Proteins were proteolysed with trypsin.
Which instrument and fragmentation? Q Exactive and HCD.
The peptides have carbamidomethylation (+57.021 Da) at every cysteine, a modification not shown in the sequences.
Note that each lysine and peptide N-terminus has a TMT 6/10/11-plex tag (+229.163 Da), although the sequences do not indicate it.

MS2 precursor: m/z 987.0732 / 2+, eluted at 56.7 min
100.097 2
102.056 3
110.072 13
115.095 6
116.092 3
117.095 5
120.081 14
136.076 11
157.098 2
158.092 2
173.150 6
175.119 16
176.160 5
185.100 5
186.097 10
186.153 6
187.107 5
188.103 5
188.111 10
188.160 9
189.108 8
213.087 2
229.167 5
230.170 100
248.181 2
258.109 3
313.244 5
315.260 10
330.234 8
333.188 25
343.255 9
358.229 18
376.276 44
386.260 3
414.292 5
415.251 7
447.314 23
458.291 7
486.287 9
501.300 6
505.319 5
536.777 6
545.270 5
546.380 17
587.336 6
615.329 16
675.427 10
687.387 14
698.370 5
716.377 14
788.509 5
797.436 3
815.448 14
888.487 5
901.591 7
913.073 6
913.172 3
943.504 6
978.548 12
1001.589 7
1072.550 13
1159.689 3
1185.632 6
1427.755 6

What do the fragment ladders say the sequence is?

The neutral mass is 1972.132 Da for the 2+ precursor at m/z 987.0732.

From a start of water plus a proton (19.018), the y ions read from the C-terminal end:
y1 376.276: +357.258 = K(+229.16)
y2 447.314: +71.038 = A
y3 546.380: +99.066 = V
y4 675.427: +129.047 = E
y5 788.509: +113.082 = L/I
y6 901.591: +113.082 = L/I
Going from the last y ion to the whole peptide (MH+): 1071.55 = unidentified residues

The b series is read from the N-terminus and starts from a proton (1.007):
b1 358.229: +357.222 = Q with the terminal +229.16
b2 415.251: +57.022 = G
b3 486.287: +71.036 = A
b4 615.329: +129.042 = E
b5 716.377: +101.048 = T
b6 815.448: +99.071 = V
b7 943.504: +128.056 = Q
b8 1072.550: +129.046 = E
b9 1185.632: +113.082 = L/I
b11 1427.755: +242.123 = a gap that could be E + L/I
Step from the last b ion to MH+ less water: 527.37 = unidentified residues

The matched sequence, QGAETVQELLEVAK, has a theoretical mass of 1972.125 Da. Telling L from I takes more than these masses.

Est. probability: 0.99
Explained peaks: y1 +K (376.28), y2 +A (447.31), y3 +V (546.38), y4 +E (675.43), y5 +L (788.51), y6 +L (901.59), b1 +Q (358.23), b2 +G (415.25), b3 +A (486.29), b4 +E (615.33), b5 +T (716.38), b6 +V (815.45), b7 +Q (943.50), b8 +E (1072.55), b9 +L (1185.63), b11 +LE (1427.76), b5-H2O (698.37), b6-H2O (797.44), a1 (330.23), a3 (458.29), a4 (587.34), precursor-NH3(2+) (978.55), GAE internal (258.11), immonium E (102.06), cleaved tag (230.17)